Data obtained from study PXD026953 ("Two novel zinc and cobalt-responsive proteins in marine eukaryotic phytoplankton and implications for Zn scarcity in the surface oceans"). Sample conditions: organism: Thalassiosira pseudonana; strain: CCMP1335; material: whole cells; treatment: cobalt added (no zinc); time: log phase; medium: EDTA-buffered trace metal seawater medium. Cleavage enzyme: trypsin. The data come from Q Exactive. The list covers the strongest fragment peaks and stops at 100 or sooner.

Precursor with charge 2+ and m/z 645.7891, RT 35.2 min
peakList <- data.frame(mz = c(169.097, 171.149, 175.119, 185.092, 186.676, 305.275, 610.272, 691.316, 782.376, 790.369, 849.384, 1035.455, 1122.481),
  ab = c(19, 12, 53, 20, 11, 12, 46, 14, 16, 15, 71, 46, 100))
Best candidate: APSGEGTNTWDR
Confidence: 99%
PTMs: none | Share of listed intensity explained: 85% | Backbone bonds with an ion: 6 of 11 | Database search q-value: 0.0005 | Order not fixed by the main ion series: G4-E5, G6-T7, N8-D11
Annotation: b2 = 169.097, y1 = 175.119, internal-PS = 185.092, y11++ = 610.272, y5 = 691.316, y7 = 849.384, y9 = 1035.455, y10 = 1122.481